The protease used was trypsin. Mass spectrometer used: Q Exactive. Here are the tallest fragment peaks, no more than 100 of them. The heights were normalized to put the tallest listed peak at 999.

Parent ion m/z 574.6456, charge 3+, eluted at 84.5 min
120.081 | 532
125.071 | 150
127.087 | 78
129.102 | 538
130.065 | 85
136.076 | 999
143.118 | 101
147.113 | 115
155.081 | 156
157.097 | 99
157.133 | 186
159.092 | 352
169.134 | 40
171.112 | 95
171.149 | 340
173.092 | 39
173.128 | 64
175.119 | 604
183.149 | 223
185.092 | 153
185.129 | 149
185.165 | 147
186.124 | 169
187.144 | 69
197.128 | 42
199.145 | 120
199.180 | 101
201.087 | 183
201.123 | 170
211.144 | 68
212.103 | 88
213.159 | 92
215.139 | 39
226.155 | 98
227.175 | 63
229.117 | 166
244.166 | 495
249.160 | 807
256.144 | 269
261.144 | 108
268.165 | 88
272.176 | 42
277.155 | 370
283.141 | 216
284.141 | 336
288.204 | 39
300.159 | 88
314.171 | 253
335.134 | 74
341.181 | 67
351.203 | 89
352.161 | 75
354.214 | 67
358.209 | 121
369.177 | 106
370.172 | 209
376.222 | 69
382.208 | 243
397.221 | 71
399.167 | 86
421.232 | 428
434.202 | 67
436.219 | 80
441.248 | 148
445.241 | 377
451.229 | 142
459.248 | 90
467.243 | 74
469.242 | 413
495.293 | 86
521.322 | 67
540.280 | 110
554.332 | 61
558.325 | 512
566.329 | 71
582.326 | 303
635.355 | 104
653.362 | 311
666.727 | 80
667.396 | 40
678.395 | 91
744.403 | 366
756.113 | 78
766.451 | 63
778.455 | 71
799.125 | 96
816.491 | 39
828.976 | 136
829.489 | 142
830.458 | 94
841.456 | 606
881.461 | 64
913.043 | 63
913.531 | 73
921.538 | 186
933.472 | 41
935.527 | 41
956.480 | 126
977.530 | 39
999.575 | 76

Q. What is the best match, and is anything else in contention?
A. SPGGAVIAIDPWLSNPK (99%)

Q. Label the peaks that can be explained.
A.
m/z 129.102: y1-H2O
m/z 147.113: y1
m/z 157.097: a2
m/z 159.092: imm W
m/z 185.092: b2
m/z 212.103: int PGG
m/z 226.155: y2-H2O
m/z 244.166: y2
m/z 283.141: int PGGA
m/z 341.181: y3-NH3
m/z 352.161: b5-H2O
m/z 358.209: y3
m/z 370.172: b5
m/z 382.208: int PGGAV
m/z 397.221: int PWL
m/z 399.167: int DPW
m/z 421.232: y7^2
m/z 441.248: a6
m/z 445.241: y4
m/z 451.229: b6-H2O
m/z 469.242: b6
m/z 495.293: int PGGAVI
m/z 554.332: a7
m/z 558.325: y5
m/z 582.326: b7
m/z 635.355: b8-H2O
m/z 653.362: b8
m/z 744.403: y6
m/z 766.451: b9
m/z 841.456: y7
m/z 956.480: y8

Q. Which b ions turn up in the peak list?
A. b2, b5, b6, b7, b8 and b9.